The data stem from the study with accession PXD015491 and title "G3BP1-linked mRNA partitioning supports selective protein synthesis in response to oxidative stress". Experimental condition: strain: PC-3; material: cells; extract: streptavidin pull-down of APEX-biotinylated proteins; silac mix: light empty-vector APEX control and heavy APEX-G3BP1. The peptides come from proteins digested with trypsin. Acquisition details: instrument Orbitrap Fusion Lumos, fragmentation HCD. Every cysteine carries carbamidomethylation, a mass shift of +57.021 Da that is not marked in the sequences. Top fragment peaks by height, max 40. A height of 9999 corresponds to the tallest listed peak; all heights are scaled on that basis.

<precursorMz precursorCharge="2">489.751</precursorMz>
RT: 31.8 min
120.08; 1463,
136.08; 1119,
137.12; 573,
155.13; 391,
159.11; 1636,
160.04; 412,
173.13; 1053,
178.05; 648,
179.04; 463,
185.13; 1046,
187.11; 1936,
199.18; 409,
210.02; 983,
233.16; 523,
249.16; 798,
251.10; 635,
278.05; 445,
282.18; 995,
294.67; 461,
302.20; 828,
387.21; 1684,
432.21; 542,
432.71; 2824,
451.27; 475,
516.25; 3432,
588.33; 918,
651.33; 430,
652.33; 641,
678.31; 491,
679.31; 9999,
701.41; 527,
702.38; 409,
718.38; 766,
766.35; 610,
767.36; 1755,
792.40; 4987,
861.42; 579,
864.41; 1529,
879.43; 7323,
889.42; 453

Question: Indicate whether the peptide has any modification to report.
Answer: Yes, the peptide has a heavy SILAC label on R8.

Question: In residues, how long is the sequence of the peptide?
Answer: A total of 8 residues.

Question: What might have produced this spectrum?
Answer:
1. VSIYEAMR(+10) 0.99

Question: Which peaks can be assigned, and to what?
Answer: 136.08 (imm. Y), 159.11 (a2), 185.13 (y1), 187.11 (b2), 282.18 (b3-H2O), 387.21 (y3), 516.25 (y4), 679.31 (y5), 792.40 (y6), 861.42 (y7-H2O), 879.43 (y7)

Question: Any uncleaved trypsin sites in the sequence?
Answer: No missed cleavages.

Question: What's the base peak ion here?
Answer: The peak at m/z 679.31 is y5: the last 5 residues (YEAMR), charge 1+.

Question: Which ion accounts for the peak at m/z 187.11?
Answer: The peak at m/z 187.11 is assigned to b2, which represents the first 2 residues (VS), charge 1+.

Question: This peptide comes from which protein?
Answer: Plectin (PLEC, Q15149), residues 3506 to 3513.